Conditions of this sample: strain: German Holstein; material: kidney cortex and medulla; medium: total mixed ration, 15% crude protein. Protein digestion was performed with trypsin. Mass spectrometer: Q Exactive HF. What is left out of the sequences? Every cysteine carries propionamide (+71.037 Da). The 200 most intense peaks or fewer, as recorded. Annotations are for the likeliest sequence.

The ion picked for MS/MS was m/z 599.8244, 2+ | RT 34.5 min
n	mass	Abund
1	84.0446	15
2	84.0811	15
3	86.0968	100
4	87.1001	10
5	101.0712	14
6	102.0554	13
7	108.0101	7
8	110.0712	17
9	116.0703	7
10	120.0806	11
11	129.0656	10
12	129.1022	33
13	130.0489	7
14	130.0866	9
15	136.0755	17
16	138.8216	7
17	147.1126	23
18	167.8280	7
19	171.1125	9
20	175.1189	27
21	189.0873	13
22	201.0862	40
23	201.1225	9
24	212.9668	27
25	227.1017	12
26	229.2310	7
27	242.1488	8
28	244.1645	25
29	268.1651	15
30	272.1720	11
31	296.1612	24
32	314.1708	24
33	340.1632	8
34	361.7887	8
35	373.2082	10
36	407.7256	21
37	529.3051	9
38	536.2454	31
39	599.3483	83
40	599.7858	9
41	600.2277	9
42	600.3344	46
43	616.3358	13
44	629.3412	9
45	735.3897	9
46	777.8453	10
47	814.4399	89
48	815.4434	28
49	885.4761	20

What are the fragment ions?
imm(L/I) = 86.0968 | y8 = 814.4399 | b2 = 201.0862 | y8 isotope = 815.4434 | y1 = 175.1189 | b3 = 314.1708 | b3-H2O = 296.1612 | y8^2 = 407.7256 | y9 = 885.4761 | imm(E-H2O) = 84.0446 | y6 = 616.3358 | a1 = 102.0554 | internal TS = 189.0873 | y2 = 272.1720 | imm(L/I) isotope = 87.1001 | y5 = 529.3051

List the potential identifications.
- EAIAPTSASVPR, probability 0.99

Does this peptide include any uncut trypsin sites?
Zero.

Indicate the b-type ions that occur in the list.
b2 and b3.